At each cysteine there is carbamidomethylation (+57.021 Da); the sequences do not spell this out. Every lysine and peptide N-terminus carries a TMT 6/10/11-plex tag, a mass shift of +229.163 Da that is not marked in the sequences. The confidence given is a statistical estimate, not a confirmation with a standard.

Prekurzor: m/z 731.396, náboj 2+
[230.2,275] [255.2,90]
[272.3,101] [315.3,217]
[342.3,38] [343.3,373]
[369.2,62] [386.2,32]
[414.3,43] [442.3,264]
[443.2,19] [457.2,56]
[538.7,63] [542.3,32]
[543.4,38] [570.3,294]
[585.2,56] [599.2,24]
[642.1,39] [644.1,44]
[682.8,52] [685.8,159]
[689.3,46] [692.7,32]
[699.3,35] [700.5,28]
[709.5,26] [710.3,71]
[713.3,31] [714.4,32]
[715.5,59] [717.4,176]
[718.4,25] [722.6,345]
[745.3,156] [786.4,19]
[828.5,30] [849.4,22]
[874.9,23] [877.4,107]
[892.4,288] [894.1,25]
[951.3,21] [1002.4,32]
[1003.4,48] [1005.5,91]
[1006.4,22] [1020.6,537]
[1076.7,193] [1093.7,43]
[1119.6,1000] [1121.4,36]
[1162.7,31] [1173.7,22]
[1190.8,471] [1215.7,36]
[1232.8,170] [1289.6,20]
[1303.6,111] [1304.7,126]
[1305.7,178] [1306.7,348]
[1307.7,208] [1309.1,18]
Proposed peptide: IVQFCQANPR
Estimated probability: 99%
Molecular formula: C61[13C]4H105N18[15N]O17S; Monoisotopic mass: 1460.7761 Da; Intensity explained: 66%; Bond coverage: 8 of 9; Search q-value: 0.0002; Measured neutral mass: 1460.777 Da; Residues whose order the peaks leave open: P9-R10
Annotation: y2-NH3 (255.2), y2 (272.3), a1 (315.3), b1 (343.3), y3-NH3 (369.2), y3 (386.2), a2 (414.3), b2 (442.3), b2 isotope (443.2), y4 (457.2), a3 (542.3), b3 (570.3), y5 (585.2), b4 (717.4), b4 isotope (718.4), precursor-H2O(2+) (722.6), y6 (745.3), b5 (877.4), y7 (892.4), y8-NH3 (1003.4), b6 (1005.5), b6 isotope (1006.4), y8 (1020.6), b7 (1076.7), y9 (1119.6), b8-NH3 (1173.7), b8 (1190.8)

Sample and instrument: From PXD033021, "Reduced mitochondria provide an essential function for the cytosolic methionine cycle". Species sampled: Paratrimastix pyriformis. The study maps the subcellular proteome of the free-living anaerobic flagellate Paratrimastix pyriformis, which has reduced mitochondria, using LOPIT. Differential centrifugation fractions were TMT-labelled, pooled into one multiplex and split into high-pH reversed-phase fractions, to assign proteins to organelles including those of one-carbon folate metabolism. Sample details: material: cells; tmt channels: differential centrifugation subcellular fractions (LOPIT). Peptides were generated by digestion with trypsin. Which instrument and fragmentation? Orbitrap Fusion and CID. MS2 resolution: low (0.5 m/z tolerance).